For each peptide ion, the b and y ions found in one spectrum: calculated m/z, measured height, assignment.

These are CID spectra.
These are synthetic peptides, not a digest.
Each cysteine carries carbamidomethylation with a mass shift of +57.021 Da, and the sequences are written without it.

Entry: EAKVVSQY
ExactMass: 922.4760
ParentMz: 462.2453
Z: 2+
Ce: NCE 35
peakList:
- [397.172, 100.0, "y3"]
- [182.081, 75.0, "y1"]
- [397.724, 26.7, "y7++"]
- [742.409, 21.7, "b7"]
- [527.319, 16.7, "b5"]
- [362.205, 11.7, "y6++"]
- [310.140, 10.0, "y2"]
- [496.240, 8.3, "y4"]
- [595.309, 8.3, "y5"]
- [371.708, 5.0, "b7++"]
- [723.404, 5.0, "y6"]
- [614.351, 3.3, "b6"]

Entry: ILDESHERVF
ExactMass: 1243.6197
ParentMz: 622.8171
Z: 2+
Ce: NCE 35
peakList:
- [490.743, 100.0, "b8++"]
- [540.278, 95.5, "b9++"]
- [509.733, 66.3, "y8++"]
- [566.275, 43.8, "y9++"]
- [1018.459, 40.5, "y8"]
- [550.298, 30.3, "y4"]
- [774.389, 25.9, "y6"]
- [421.256, 21.4, "y3"]
- [687.357, 21.4, "y5"]
- [903.432, 15.7, "y7"]
- [558.277, 13.5, "b5"]
- [342.202, 11.2, "b3"]
- [824.378, 11.2, "b7"]
- [227.175, 9.0, "b2"]
- [452.220, 7.9, "y7++"]
- [695.336, 7.9, "b6"]
- [980.480, 7.9, "b8"]
- [344.182, 5.6, "y5++"]
- [387.698, 4.5, "y6++"]
- [471.245, 4.5, "b4"]
- [1079.548, 3.4, "b9"]
- [1131.543, 3.4, "y9"]
- [265.155, 2.2, "y2"]
- [348.172, 1.1, "b6++"]

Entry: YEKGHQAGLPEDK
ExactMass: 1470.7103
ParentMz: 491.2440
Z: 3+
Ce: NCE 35
peakList:
- [605.796, 100.0, "b11++"]
- [590.309, 82.0, "y11++"]
- [262.140, 74.0, "y2"]
- [658.341, 49.0, "y6"]
- [729.378, 39.0, "y7"]
- [615.289, 37.0, "b5"]
- [372.177, 31.0, "b6++"]
- [293.113, 28.0, "b2"]
- [663.310, 27.0, "b12++"]
- [407.696, 25.0, "b7++"]
- [654.831, 24.0, "y12++"]
- [526.262, 17.0, "y10++"]
- [421.208, 15.0, "b3"]
- [984.490, 15.0, "b9"]
- [244.621, 8.0, "y4++"]
- [429.222, 8.0, "y8++"]
- [147.113, 5.0, "y1"]
- [436.206, 5.0, "b8++"]
- [601.319, 5.0, "y5"]
- [308.148, 4.0, "b5++"]
- [541.275, 4.0, "b10++"]
- [391.182, 3.0, "y3"]
- [743.347, 3.0, "b6"]
- [857.436, 3.0, "y8"]
- [497.751, 2.0, "y9++"]
- [814.384, 2.0, "b7"]
- [871.406, 1.0, "b8"]
- [1051.517, 1.0, "y10"]

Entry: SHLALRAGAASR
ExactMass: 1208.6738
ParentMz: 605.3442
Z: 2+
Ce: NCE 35
peakList:
- [225.098, 100.0, "b2"]
- [532.284, 80.2, "y6"]
- [338.182, 75.3, "b3"]
- [1035.569, 40.7, "b11"]
- [409.219, 33.3, "b4"]
- [461.247, 30.9, "y5"]
- [678.405, 29.6, "b6"]
- [522.303, 25.9, "b5"]
- [493.299, 23.5, "y10++"]
- [948.537, 22.2, "b10"]
- [561.828, 18.5, "y11++"]
- [474.772, 13.6, "b10++"]
- [877.500, 12.3, "b9"]
- [436.757, 11.1, "y9++"]
- [175.119, 9.9, "y1"]
- [339.706, 9.9, "b6++"]
- [518.288, 9.9, "b11++"]
- [749.442, 8.6, "b7"]
- [262.151, 7.4, "y2"]
- [404.225, 7.4, "y4"]
- [333.188, 6.2, "y3"]
- [439.254, 6.2, "b9++"]
- [688.385, 6.2, "y7"]
- [801.469, 6.2, "y8"]
- [806.463, 6.2, "b8"]
- [872.506, 6.2, "y9"]
- [985.590, 4.9, "y10"]
- [401.238, 3.7, "y8++"]
- [403.735, 2.5, "b8++"]

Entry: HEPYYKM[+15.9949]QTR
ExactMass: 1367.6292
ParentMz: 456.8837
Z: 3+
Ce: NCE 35
peakList:
- [551.261, 100.0, "y4"]
- [267.109, 28.2, "b2"]
- [690.288, 15.4, "b5"]
- [404.225, 10.3, "y3"]
- [527.225, 10.3, "b4"]
- [276.167, 7.7, "y2"]
- [421.713, 7.7, "y6++"]
- [616.292, 7.7, "y9++"]
- [340.181, 5.1, "y5++"]
- [679.356, 5.1, "y5"]
- [818.383, 5.1, "b6"]
- [842.419, 5.1, "y6"]
- [175.119, 2.6, "y1"]

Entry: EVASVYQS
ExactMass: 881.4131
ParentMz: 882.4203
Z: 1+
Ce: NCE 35
peakList:
- [777.378, 100.0, "b7"]
- [397.172, 59.5, "y3"]
- [649.319, 50.0, "b6"]
- [486.256, 46.4, "b5"]
- [654.309, 35.7, "y6"]
- [583.272, 27.4, "y5"]
- [496.240, 9.5, "y4"]
- [387.187, 6.0, "b4"]
- [300.155, 2.4, "b3"]
- [753.378, 1.2, "y7"]

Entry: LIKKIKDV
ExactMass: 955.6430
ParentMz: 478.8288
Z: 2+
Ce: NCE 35
peakList:
- [730.482, 100.0, "y6"]
- [420.289, 71.0, "b7++"]
- [365.745, 69.0, "y6++"]
- [602.387, 46.0, "y5"]
- [362.776, 40.0, "b6++"]
- [422.287, 30.0, "y7++"]
- [227.175, 18.0, "b2"]
- [596.449, 14.0, "b5"]
- [724.544, 14.0, "b6"]
- [361.208, 11.0, "y3"]
- [233.113, 10.0, "y2"]
- [242.186, 8.0, "b4++"]
- [355.270, 4.0, "b3"]
- [483.365, 4.0, "b4"]
- [843.566, 4.0, "y7"]
- [839.571, 2.0, "b7"]
- [298.728, 1.0, "b5++"]

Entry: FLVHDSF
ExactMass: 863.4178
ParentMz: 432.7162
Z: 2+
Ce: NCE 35
peakList:
- [604.273, 100.0, "y5"]
- [699.346, 41.0, "b6"]
- [261.160, 34.0, "b2"]
- [166.086, 25.0, "y1"]
- [717.357, 11.0, "y6"]
- [253.118, 8.0, "y2"]
- [612.314, 8.0, "b5"]
- [350.177, 7.0, "b6++"]
- [505.204, 7.0, "y4"]
- [497.287, 6.0, "b4"]
- [359.182, 3.0, "y6++"]
- [368.145, 3.0, "y3"]
- [360.228, 2.0, "b3"]
- [249.147, 1.0, "b4++"]

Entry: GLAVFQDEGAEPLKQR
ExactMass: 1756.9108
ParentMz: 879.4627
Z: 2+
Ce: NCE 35
peakList:
- [641.409, 100.0, "y5"]
- [1027.553, 67.0, "y9"]
- [898.510, 53.0, "y8"]
- [1142.580, 48.0, "y10"]
- [709.357, 41.0, "y12++"]
- [1417.707, 38.0, "y12"]
- [758.891, 35.0, "y13++"]
- [794.410, 31.0, "y14++"]
- [770.452, 25.0, "y6"]
- [1270.639, 25.0, "y11"]
- [841.489, 13.0, "y7"]
- [1117.516, 13.0, "b11"]
- [731.372, 9.0, "b7"]
- [431.272, 7.0, "y3"]
- [303.178, 6.0, "y2"]
- [860.415, 6.0, "b8"]
- [635.823, 5.0, "y11++"]
- [1583.806, 5.0, "b15"]
- [341.218, 4.0, "b4"]
- [488.287, 4.0, "b5"]
- [514.280, 4.0, "y9++"]
- [571.794, 4.0, "y10++"]
- [988.473, 4.0, "b10"]
- [616.345, 3.0, "b6"]
- [1327.653, 3.0, "b13"]
- [544.357, 2.0, "y4"]
- [917.436, 2.0, "b9"]
- [1455.748, 2.0, "b14"]
- [1516.775, 2.0, "y13"]
- [850.952, 1.0, "y15++"]